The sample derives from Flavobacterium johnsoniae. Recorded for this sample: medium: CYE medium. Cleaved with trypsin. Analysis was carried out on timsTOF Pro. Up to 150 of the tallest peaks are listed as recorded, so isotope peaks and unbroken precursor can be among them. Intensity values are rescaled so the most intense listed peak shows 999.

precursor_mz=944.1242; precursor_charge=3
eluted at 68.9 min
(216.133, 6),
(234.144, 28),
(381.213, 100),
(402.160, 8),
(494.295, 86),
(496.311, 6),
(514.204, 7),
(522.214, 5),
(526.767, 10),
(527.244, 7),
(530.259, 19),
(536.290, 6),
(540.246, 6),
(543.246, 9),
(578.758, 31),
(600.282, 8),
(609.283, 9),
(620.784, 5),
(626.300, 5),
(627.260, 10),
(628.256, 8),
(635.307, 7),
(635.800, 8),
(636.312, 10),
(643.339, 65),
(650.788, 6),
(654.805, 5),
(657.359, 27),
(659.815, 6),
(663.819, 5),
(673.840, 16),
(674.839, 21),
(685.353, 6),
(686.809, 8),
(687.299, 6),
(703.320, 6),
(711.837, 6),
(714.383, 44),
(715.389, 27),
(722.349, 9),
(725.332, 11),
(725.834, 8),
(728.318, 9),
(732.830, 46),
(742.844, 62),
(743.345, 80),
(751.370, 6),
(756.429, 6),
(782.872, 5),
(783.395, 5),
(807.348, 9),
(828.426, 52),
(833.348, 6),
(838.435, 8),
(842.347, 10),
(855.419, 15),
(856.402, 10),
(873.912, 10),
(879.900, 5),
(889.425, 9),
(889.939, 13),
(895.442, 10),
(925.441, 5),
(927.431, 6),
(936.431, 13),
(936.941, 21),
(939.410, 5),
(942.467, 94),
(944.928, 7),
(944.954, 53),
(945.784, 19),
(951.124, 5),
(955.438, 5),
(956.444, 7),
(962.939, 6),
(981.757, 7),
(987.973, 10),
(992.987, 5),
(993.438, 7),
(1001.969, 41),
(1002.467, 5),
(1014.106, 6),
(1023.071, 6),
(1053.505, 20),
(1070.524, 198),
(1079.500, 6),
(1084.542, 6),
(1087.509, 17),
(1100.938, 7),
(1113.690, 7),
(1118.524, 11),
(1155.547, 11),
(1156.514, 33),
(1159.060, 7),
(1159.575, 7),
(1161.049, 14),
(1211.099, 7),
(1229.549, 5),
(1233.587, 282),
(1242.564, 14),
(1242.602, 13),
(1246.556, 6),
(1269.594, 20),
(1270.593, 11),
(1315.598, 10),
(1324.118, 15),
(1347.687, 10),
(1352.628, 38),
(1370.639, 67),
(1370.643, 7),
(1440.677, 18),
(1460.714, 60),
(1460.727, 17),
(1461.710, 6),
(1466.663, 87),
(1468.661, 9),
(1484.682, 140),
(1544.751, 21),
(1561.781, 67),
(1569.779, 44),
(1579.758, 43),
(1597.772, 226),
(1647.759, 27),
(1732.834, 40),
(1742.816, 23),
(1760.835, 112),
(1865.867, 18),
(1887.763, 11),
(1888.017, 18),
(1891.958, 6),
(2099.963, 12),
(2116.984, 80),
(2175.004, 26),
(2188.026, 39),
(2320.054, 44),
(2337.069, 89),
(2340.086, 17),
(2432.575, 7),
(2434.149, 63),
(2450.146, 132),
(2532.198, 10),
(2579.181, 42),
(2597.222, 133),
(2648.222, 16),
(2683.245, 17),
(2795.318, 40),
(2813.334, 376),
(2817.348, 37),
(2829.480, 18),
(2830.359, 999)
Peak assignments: 2830.36 precursor, 1233.59 y10, 1597.77 b15, 1070.52 y9, 1484.68 b14, 2597.22 b23, 2450.15 b22, 1760.84 b16, 381.21 y3, 942.47 y8, 2337.07 b21, 1466.66 b14-H2O, 494.30 y4, 743.35 b14²⁺+i, 2116.98 b19, 1561.78 y13, 1370.64 b13, 643.34 b6, 742.84 b14²⁺, 1460.71 y12, 828.43 y7, 714.38 y6, 2320.05 b21-NH3, 1569.78 a15, 1579.76 b15-H2O, 2579.18 b23-H2O, 1001.97 b18²⁺, 1732.83 a16, 2188.03 y19, 1352.63 b13-H2O, 1156.51 b11, 578.76 b11²⁺, 234.14 y2, 657.36 y5, 715.39 y6+i, 1742.82 b16-H2O, 1544.75 y13-NH3, 1053.51 y9-NH3, 1269.59 b12, 1087.51 b20²⁺, 673.84 y11²⁺, 855.42 b8, 936.43 b17-NH3²⁺, 2099.96 b19-NH3, 1270.59 b12+i, 895.44 y15²⁺, 526.77 y9-H2O²⁺, 627.26 int PDGEDI, 722.35 y12-NH3²⁺, 402.16 int ADNT, 635.31 b12²⁺, 1461.71 y12+i, 216.13 y2-H2O, 626.30 b12-H2O²⁺, 1002.47 b18²⁺+i, 925.44 y8-NH3
Likeliest peptide: IADNTKPDGEDITNLYQNNGYLFSK
Match probability: 99%
Not ruled out: nothing close
Mods: none; Molecular formula: C124H188N32O44; Precursor error: +1.8 ppm; Backbone bonds with an ion: 16 of 24; Taxon: Flavobacterium johnsoniae; Precursor neutral mass: 2829.351 Da; Order not shown by the fragments: I1-K6, P7-D8, G9-E10, S24-K25